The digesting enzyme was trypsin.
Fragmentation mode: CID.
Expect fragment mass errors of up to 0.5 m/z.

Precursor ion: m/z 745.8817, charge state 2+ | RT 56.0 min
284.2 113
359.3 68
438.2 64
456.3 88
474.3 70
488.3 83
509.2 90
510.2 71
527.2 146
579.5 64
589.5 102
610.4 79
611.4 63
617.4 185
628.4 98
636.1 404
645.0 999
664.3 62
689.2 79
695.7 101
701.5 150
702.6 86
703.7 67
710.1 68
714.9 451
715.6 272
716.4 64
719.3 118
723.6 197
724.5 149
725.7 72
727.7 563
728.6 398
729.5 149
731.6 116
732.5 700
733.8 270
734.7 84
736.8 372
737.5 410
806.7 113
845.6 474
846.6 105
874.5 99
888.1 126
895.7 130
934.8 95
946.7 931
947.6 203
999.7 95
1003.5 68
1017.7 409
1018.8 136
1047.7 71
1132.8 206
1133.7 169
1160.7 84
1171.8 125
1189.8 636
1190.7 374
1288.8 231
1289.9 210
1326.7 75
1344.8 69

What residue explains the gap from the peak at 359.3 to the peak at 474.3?
The spacing of 115.0 matches aspartate (D), whose residue mass is 115.0.

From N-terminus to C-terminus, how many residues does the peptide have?
14 residues in total.

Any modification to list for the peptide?
No modification to report.

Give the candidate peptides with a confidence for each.
- TTVGDATIDEDILK	99%

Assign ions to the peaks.
m/z 645.0: y12^2+
m/z 946.7: y8
m/z 732.5: y6
m/z 1189.8: y11
m/z 845.6: y7
m/z 1017.7: y9
m/z 1190.7: y11 M+1
m/z 736.8: precursor-H2O^2+
m/z 715.6: y6-NH3
m/z 1288.8: y12
m/z 1289.9: y12 M+1
m/z 1132.8: y10
m/z 947.6: y8 M+1
m/z 617.4: y5
m/z 1133.7: y10 M+1
m/z 1018.8: y9 M+1
m/z 1171.8: y11-H2O
m/z 846.6: y7 M+1
m/z 695.7: y13^2+
m/z 874.5: b9
m/z 628.4: b7-H2O
m/z 999.7: y9-H2O
m/z 456.3: b5-H2O
m/z 1326.7: b13-H2O
m/z 474.3: b5
m/z 1344.8: b13
m/z 359.3: b4
m/z 716.4: y6-NH3 M+1

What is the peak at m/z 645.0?
m/z 645.0, ion y12^2+, the last 12 residues (VGDATIDEDILK), charge 2+.

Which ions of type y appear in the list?
y5, y6, y7, y8, y9, y10, y11, y12 and y13.

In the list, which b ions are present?
b4, b5, b9 and b13.

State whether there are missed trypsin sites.
None.